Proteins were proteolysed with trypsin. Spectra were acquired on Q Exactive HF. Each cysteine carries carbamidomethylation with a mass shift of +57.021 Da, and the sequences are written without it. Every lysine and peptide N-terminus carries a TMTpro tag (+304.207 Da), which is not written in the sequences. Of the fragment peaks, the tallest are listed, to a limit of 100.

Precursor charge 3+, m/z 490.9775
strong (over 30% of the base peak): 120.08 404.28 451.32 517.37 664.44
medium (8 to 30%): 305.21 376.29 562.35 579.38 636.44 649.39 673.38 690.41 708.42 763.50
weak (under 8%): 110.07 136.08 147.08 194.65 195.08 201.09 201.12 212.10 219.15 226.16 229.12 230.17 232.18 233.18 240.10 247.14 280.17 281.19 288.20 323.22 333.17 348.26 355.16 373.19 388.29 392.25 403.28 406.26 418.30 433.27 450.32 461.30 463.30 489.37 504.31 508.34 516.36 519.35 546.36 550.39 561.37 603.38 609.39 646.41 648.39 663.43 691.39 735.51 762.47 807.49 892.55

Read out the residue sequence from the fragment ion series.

At charge 3+, a precursor m/z of 490.9775 gives a neutral mass of 1469.911 Da.

y ladder, read from the C-terminal end, beginning with water plus a proton (19.018):
y1 451.32: +432.30 = K(+304.21)
y2 579.38: +128.06 = Q
y3 708.42: +129.04 = E
y4 807.49: +99.07 = V
Intact peptide (MH+) less the final y ion: 663.43 = a gap, not read here

b ladder (N-terminus first), start = proton (1.007):
b1 404.28: +403.27 = V with the terminal +304.21
b2 517.37: +113.09 = L/I
b3 664.44: +147.07 = F
b4 763.50: +99.06 = V
b5 892.55: +129.05 = E
End of the b ladder to MH+ - H2O: 560.36 = a gap consistent with K(+304.21) + Q

So the match is VLFVEQK, and its mass works out to 1469.910 Da. Note that the steps do not separate L from I.

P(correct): 99%
Peak labels:
- 451.32: y1
- 226.16: y1++
- 579.38: y2
- 708.42: y3
- 807.49: y4
- 404.28: b1
- 517.37: b2
- 664.44: b3
- 763.50: b4
- 892.55: b5
- 561.37: y2-H2O
- 562.35: y2-NH3
- 690.41: y3-H2O
- 691.39: y3-NH3
- 376.29: a1
- 489.37: a2
- 636.44: a3
- 735.51: a4
- 201.12: internal VE-CO
- 219.15: internal FV-CO
- 229.12: internal VE
- 247.14: internal FV
- 120.08: immonium F
- 305.21: cleaved tag